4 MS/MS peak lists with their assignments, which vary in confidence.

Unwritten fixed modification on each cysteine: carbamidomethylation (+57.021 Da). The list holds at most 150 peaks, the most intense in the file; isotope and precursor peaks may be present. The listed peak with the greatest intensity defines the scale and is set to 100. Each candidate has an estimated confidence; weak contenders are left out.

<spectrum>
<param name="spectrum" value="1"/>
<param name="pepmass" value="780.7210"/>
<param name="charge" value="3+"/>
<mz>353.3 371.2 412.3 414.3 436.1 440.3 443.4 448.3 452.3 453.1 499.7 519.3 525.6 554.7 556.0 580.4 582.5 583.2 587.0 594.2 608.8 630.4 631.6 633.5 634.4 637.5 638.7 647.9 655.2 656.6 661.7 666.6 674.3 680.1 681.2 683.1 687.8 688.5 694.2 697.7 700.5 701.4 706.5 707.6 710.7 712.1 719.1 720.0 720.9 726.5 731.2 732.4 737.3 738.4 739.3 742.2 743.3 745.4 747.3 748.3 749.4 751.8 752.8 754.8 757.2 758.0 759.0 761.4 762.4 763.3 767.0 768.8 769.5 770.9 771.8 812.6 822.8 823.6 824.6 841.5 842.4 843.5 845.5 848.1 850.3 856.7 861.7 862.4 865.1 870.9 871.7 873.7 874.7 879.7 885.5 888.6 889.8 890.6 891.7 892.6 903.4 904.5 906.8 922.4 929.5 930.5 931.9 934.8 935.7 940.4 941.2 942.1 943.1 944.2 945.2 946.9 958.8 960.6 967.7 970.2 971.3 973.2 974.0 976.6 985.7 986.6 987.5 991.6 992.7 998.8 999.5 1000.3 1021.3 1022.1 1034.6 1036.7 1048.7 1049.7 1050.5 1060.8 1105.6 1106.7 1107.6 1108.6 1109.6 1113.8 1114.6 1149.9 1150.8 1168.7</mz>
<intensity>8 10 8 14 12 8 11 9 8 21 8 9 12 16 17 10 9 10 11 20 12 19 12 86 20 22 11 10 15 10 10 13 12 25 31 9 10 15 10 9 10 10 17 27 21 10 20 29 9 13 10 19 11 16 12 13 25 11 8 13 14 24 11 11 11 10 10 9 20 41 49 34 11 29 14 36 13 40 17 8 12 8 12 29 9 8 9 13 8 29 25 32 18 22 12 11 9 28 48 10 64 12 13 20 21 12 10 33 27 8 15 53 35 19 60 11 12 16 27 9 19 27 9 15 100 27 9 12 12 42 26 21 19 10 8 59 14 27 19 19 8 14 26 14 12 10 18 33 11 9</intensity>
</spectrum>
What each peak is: y4 at 519.3, y8 at 929.5, y11 +PAA at 1168.7, y14(2+) +GGR at 720.0, y16(2+) +AN at 812.6, y17(2+) +A at 848.1, y18(2+) +S at 891.7, y19(2+) +T at 942.1, y20(2+) +S at 985.7, y21(2+) +A at 1021.3, y21(3+) at 681.2, y22(2+) +G at 1049.7, y24(2+) +GG at 1106.7, b6 at 371.2, b15(2+) at 587.0, b18(2+) +PAA at 706.5, y8 iso1 at 930.5
Suggested sequence: AGGGGASTSAANGGRPAAPVVDSWAR
Confidence: high, 90%
PTMs: none | Share of listed intensity explained: 17% | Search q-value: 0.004 | Residues the ladder does not order: A1-G2, A11-N12, G13-R15, P16-A18, P19-D22, S23-R26

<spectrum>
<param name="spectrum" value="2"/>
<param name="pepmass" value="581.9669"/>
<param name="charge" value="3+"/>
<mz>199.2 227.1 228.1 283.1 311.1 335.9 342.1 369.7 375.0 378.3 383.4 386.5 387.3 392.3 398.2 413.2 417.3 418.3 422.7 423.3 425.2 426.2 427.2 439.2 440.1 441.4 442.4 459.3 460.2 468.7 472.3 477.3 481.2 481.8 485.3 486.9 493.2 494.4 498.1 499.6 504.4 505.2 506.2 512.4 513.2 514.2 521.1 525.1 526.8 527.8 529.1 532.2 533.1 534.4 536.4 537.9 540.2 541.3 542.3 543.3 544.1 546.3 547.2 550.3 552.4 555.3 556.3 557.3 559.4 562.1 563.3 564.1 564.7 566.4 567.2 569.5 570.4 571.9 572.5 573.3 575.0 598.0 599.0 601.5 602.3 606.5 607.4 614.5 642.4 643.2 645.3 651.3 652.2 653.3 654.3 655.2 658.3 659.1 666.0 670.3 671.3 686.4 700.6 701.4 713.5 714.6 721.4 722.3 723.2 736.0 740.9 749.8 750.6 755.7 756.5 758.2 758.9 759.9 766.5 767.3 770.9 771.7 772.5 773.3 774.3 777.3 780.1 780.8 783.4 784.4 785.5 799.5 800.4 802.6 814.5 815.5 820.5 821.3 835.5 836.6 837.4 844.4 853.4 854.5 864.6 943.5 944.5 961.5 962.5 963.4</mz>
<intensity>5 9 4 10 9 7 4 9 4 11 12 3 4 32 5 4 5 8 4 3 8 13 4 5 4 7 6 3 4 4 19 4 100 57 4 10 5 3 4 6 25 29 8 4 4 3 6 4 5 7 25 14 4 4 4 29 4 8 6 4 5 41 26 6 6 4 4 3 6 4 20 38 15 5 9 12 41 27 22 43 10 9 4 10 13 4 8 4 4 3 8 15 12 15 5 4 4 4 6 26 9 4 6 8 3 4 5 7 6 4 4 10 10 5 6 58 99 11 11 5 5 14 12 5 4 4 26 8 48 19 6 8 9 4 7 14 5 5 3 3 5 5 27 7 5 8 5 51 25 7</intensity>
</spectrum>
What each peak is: -
Suggested sequence: unknown

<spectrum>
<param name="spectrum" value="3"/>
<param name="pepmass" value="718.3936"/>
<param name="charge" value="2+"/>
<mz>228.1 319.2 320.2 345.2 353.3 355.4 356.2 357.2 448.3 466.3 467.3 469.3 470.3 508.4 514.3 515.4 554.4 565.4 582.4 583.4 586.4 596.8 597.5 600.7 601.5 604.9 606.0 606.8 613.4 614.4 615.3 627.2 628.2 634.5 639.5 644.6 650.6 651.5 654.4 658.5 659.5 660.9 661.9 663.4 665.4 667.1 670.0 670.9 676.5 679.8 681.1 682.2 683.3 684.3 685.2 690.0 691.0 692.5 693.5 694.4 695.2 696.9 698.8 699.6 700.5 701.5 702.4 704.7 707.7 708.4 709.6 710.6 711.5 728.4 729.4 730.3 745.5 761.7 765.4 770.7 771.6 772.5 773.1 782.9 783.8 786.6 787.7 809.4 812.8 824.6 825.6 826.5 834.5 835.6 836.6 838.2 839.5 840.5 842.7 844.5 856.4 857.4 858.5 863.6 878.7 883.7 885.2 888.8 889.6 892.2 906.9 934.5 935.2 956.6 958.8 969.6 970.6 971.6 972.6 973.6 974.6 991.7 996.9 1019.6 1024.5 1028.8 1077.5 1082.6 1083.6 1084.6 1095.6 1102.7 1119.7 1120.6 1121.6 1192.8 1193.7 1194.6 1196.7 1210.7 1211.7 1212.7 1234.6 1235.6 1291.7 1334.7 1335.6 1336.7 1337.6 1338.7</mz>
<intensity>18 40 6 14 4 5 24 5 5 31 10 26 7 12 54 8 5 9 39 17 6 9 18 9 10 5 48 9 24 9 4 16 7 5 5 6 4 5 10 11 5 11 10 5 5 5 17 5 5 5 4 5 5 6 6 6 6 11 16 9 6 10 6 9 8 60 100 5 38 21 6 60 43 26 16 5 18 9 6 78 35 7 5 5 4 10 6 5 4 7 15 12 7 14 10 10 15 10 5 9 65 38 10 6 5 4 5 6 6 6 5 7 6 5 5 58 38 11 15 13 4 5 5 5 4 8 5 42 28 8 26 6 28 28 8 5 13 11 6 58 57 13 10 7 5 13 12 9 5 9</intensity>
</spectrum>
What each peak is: -
Suggested sequence: unidentified

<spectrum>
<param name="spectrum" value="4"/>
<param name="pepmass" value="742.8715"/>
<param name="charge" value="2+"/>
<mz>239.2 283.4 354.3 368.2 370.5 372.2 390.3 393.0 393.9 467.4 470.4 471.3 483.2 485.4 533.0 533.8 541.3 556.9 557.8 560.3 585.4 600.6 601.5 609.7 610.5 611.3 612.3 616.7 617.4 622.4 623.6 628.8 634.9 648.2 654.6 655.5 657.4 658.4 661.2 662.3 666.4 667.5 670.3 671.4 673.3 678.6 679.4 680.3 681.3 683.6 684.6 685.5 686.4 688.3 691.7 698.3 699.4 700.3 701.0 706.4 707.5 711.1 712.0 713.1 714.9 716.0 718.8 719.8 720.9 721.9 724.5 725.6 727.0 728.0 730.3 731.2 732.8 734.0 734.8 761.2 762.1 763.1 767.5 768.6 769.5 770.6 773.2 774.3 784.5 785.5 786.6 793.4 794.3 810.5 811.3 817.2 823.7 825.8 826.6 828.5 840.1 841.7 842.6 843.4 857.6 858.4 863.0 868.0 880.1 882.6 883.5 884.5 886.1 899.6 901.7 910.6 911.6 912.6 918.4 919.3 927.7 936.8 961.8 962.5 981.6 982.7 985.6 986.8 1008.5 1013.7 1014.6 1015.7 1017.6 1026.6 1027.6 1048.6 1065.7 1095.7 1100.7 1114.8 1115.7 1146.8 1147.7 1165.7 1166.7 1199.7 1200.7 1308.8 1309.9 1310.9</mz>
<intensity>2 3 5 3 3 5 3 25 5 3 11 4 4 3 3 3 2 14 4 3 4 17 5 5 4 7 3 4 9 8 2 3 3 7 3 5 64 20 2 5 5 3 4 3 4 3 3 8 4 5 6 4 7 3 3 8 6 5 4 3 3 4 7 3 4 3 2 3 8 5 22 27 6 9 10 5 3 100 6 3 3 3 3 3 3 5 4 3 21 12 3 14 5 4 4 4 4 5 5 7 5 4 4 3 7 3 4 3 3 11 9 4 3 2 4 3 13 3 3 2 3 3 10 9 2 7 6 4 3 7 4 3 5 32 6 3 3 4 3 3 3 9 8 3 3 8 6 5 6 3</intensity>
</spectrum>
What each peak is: y3 +ENK at 390.3, y5 +GL at 560.3, y6 +P at 657.4, y9 +QSL at 985.6, b7 at 828.5, b10 +PGL at 1095.7, b2-18 at 239.2, b3-17 at 368.2, b4-17 at 483.2, b5-17 at 611.3, b6-17 at 698.3, prec-18(2+) at 734.0, b5-17 iso1 at 612.3, y6 iso1 at 658.4, y9 iso1 at 986.8
Suggested sequence: QQQDQSLPGLENK
Confidence: moderate, 75%

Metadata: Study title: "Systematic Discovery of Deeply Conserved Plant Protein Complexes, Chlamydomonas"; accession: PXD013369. Sample source (organism): Chlamydomonas reinhardtii. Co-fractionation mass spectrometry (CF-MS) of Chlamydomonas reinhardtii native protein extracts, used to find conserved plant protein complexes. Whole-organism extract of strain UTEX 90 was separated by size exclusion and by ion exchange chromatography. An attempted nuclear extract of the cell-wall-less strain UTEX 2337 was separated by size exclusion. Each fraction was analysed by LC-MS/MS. The protease here was trypsin. Fragments were measured at unit resolution, so match them within 0.5 m/z.